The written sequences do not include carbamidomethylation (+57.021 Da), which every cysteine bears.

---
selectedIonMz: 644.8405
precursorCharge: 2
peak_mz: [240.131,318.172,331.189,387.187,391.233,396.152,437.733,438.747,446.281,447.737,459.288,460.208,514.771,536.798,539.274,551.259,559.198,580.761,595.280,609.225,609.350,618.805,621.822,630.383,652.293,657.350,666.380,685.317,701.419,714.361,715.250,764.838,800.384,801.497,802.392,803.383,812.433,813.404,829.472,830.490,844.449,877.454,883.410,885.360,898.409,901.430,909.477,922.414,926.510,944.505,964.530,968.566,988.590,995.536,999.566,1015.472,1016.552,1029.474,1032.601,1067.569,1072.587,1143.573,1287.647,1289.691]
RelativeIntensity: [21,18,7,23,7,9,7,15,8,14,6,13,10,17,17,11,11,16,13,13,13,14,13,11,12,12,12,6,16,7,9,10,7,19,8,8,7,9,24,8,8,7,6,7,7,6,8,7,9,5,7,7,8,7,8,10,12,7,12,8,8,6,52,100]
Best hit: SEKDQLEAQLK
Posterior probability: 0.90
Other possibilities: none found
Mods: none; Precursor mass error: -0.5 ppm; Matched intensity: 15%; Backbone bonds with an ion: 7 of 10; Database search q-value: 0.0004; Neutral mass: 1287.666 Da; Order not shown by the fragments: S1-E2, L6-E7, L10-K11
Marked peaks: y4 = 459.288; b4 = 460.208; y9^2 = 536.798; y6 = 701.419; y7-NH3 = 812.433; y7 = 829.472; b8-H2O = 883.410; b8 = 901.430; y8-H2O = 926.510; y8 = 944.505; b9 = 1029.474; y9 = 1072.587

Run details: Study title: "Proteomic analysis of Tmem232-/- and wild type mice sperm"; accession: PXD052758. organism=Mus musculus. Sample details: material: sperm from caudal epididymis; time: 8 weeks old; multiplexed genotypes: Tmem232 knockout and wild type. The protease used was trypsin. Acquisition instrument: timsTOF Pro. Note that fragments of known charge are reported as if singly charged.